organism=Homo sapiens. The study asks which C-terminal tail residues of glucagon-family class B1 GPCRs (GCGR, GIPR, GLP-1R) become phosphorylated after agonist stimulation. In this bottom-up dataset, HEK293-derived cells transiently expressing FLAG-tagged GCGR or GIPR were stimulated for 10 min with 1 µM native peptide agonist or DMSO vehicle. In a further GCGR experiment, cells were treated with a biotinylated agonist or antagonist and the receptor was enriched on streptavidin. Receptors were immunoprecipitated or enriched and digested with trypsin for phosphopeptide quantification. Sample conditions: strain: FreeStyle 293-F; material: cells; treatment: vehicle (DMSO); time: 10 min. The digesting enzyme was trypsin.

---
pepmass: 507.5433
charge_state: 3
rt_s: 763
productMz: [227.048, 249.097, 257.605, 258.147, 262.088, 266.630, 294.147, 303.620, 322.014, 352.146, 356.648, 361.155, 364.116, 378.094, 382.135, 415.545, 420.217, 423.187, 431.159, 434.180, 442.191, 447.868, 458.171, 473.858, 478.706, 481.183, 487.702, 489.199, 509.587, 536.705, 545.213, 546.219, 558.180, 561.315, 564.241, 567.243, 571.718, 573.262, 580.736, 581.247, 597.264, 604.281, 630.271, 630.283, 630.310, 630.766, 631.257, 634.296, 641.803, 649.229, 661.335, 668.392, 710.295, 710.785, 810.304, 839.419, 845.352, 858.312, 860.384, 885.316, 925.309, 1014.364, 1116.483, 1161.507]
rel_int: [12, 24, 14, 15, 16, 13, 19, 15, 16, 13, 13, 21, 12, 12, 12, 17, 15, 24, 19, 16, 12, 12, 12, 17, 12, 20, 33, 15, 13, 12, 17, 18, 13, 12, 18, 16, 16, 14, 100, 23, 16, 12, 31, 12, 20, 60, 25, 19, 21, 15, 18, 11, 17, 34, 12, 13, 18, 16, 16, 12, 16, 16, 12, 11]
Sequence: TC(+57.02)VADESH(+57.02)AGC(+57.02)EK
Est. probability: 70%
Precursor neutral mass: 1519.608 Da
Peak labels: 258.147 = y2-H2O; 262.088 = b2; 361.155 = b3; 423.187 = y7^2+; 473.858 = y12^3+; 478.706 = y8-H2O^2+; 487.702 = y8^2+; 536.705 = y9-NH3^2+; 545.213 = y9^2+; 564.241 = y5; 580.736 = y10^2+; 630.271 = y11^2+; 710.295 = y12^2+; 845.352 = y7